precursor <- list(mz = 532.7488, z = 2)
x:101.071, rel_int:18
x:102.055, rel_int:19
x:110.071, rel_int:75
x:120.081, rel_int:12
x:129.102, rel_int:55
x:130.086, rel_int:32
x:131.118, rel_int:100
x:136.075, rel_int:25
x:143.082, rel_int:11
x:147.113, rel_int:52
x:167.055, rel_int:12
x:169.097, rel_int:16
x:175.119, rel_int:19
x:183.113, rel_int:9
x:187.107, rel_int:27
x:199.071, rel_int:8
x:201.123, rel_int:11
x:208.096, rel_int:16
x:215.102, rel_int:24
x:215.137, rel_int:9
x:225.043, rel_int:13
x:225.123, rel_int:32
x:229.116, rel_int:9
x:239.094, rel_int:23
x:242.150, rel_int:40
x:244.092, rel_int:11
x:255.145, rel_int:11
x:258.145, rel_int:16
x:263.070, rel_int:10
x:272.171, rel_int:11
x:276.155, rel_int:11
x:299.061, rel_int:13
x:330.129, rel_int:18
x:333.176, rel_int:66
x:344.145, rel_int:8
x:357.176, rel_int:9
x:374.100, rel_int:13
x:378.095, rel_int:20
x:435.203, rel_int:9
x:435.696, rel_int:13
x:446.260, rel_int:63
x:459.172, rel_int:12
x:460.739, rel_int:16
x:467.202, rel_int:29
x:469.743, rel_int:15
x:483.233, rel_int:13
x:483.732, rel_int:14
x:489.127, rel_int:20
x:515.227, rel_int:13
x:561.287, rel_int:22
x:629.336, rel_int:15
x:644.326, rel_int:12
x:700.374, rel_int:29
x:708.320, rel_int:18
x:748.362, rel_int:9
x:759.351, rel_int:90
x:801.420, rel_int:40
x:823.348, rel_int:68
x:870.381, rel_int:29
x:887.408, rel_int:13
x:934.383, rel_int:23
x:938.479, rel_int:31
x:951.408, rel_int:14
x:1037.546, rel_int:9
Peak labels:
| m/z | ion |
|---|---|
| 101.071 | imm. Q |
| 102.055 | imm. E |
| 129.102 | y1-H2O |
| 130.086 | y1-NH3 |
| 147.113 | y1 |
| 225.123 | b2-NH3 |
| 242.150 | b2 |
| 258.145 | y2-H2O |
| 276.155 | y2 |
| 333.176 | y3 |
| 357.176 | b3 |
| 378.095 | internal DM[+15.9949]D |
| 446.260 | y4 |
| 467.202 | y8-H2O++ |
| 561.287 | y5 |
| 644.326 | y6-CH4SO |
| 708.320 | y6 |
| 759.351 | y7-CH4SO |
| 823.348 | y7 |
| 887.408 | y8-CH4SO |
| 934.383 | y8-NH3 |
| 951.408 | y8 |
Hits:
1. LQDM[+15.9949]DLGEK (almost certain)
Modifications: oxidation on M4 | Chemical formula: C43H73N11O18S | Mass error: -2.4 ppm | Bond coverage: 8 of 8 | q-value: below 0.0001 | Neutral mass: 1063.483 Da | Order not fixed by the main ion series: none

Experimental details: The specimen is from Drosophila melanogaster. Digested with trypsin. Mass spectrometer Q Exactive, fragmentation HCD.